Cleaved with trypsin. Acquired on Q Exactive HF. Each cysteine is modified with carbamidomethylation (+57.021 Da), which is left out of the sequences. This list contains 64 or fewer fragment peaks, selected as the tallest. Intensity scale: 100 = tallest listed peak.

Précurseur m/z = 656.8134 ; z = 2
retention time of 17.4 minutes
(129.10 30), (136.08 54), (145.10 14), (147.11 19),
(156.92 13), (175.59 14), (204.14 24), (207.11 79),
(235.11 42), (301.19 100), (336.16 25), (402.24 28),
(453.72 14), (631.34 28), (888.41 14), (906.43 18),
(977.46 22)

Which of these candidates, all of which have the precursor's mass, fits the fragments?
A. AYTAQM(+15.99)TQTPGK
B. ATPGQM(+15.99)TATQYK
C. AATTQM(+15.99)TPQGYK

Answer: A
The matched b and y ions number 9 for A, 1 for B and 1 for C.

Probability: 0.99
Peak identities: 129.10: y1-H2O, 136.08: imm. Y, 147.11: y1, 204.14: y2, 207.11: a2, 235.11: b2, 301.19: y3, 336.16: b3, 402.24: y4, 453.72: y8++, 631.34: y6, 906.43: y8